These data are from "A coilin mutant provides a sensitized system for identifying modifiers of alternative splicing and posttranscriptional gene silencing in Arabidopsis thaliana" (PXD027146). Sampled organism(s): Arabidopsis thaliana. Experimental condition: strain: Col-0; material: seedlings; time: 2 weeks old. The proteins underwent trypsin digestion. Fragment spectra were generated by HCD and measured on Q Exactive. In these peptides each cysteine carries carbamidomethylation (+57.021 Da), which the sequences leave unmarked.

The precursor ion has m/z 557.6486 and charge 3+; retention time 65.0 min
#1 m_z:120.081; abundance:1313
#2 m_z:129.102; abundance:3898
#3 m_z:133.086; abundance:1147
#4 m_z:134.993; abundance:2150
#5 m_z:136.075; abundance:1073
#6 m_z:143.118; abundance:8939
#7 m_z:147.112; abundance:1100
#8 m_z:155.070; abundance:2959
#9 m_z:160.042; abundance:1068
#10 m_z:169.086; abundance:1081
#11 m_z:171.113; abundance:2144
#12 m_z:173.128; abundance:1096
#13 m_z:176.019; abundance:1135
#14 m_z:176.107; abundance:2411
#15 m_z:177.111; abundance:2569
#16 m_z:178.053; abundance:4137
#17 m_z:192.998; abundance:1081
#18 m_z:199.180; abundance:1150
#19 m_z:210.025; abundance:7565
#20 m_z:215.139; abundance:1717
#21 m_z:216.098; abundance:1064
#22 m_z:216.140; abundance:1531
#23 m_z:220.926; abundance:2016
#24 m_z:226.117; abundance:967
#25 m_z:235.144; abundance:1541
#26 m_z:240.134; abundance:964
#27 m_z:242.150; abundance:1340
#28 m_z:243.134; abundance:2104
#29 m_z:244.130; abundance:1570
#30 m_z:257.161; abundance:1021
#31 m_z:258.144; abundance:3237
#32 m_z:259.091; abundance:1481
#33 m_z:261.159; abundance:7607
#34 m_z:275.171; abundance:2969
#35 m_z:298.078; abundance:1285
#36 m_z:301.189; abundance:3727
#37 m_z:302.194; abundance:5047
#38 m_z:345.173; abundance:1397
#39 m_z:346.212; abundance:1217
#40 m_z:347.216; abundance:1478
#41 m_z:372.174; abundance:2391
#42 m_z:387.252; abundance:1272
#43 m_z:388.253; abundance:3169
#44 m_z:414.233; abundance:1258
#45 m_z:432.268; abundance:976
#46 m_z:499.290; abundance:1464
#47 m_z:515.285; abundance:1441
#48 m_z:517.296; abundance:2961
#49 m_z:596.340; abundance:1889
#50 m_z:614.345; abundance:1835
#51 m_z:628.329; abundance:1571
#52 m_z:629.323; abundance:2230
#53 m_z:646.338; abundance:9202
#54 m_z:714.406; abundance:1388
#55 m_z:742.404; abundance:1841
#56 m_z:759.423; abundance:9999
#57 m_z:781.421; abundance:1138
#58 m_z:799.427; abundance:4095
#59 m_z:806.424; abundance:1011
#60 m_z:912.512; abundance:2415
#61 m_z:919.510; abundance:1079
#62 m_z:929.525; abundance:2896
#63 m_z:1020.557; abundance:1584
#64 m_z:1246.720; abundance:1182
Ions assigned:
- 147.112: y1
- 275.171: y2
- 388.253: y3
- 517.296: y4
- 646.338: y5
- 759.423: y6
- 929.525: y8
- 171.113: b2
- 414.233: b4
- 515.285: b5
- 258.144: b5++
- 614.345: b6
- 742.404: b7
- 799.427: b8
- 912.512: b9
- 129.102: y1-H2O
- 257.161: y2-H2O
- 499.290: y4-H2O
- 628.329: y5-H2O
- 596.340: b6-H2O
- 781.421: b8-H2O
- 143.118: a2
- 215.139: internal IE-CO
- 242.150: internal LQ
- 243.134: internal IE
- 244.130: internal DK
- 259.091: internal EE
- 345.173: internal DKT
- 372.174: internal IEE
Proposed peptide: GIDKTVQGLIEELQK [0.99]
Formula: C73H127N19O25
Calculated monoisotopic mass: 1669.9251 Da
Precursor mass error: -0.6 ppm
Observed mass: 1669.924 Da
Order not fixed by the main ion series: G1-I2, D3-K4